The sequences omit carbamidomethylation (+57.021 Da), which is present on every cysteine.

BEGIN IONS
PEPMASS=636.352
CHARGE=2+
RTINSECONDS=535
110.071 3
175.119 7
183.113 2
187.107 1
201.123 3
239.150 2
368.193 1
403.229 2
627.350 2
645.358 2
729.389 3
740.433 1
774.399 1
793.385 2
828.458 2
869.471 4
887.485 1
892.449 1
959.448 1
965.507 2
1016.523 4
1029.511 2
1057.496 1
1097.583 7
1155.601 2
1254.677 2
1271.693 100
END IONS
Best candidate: VRELELELDR, 99%
Modified residues: none | Elemental formula: C54H94N16O19 | Calculated mass: 1270.6881 Da | Bonds covered: 7 of 9 | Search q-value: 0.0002 | Measured neutral mass: 1270.689 Da | Order not fixed by the main ion series: V1-R2, L8-D9
Ions assigned: precursor at 1271.693; b_9 at 1097.583; y_1 at 175.119; b_7 at 869.471; y_8 at 1016.523; b_5 at 627.350; y_3 at 403.229; y_9-NH3 at 1155.601; b_2-NH3 at 239.150; y_5 at 645.358; y_6 at 774.399; y_7 at 887.485; b_6 at 740.433; b_3-NH3 at 368.193

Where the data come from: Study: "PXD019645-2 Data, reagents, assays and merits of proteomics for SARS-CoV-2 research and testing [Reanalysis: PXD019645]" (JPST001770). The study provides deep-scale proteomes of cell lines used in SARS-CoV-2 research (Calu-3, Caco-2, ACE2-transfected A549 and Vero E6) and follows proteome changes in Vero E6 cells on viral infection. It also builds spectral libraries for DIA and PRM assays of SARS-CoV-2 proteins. The digest was prepared with trypsin. The mass spectrometer used for acquisition was Orbitrap Fusion Lumos.